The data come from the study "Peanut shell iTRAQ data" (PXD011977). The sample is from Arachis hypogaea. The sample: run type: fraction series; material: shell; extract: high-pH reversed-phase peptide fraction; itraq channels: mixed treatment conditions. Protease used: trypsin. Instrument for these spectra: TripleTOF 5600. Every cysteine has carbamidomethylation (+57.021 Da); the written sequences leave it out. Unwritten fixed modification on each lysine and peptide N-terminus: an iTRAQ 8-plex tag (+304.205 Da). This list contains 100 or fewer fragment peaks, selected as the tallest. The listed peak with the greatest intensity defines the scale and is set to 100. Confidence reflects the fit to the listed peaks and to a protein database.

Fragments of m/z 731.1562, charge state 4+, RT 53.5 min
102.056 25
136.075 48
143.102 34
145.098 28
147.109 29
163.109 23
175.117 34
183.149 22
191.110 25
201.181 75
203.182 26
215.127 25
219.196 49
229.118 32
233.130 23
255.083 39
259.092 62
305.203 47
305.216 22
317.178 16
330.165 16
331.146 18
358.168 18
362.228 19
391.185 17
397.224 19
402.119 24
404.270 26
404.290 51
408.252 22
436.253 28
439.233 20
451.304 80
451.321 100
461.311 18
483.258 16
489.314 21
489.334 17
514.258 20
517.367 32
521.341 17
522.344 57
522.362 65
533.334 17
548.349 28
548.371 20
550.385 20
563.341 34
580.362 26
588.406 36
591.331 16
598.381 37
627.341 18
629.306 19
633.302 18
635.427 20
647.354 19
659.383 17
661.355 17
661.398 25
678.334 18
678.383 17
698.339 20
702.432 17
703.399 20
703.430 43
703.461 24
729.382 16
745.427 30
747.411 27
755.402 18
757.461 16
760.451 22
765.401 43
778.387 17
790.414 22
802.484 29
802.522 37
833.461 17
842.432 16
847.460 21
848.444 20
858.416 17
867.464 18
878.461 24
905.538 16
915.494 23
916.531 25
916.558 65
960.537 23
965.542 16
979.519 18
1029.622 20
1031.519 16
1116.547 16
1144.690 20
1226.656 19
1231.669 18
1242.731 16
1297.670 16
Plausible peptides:
* VIADVNINVESAEIDTEGLIAK | fairly high
Modified residues: only the fixed ones; Monoisotopic mass: 2920.6218 Da; Error: -8.9 ppm; Cleavages seen: 10 of 21
Peak annotations: 451.32 y1; 522.36 y2; 703.43 b4; 588.41 b3; 517.37 b2; 802.48 b5; 102.06 imm E; 916.53 b6; 1029.62 b7; 635.43 y3; 1242.73 b9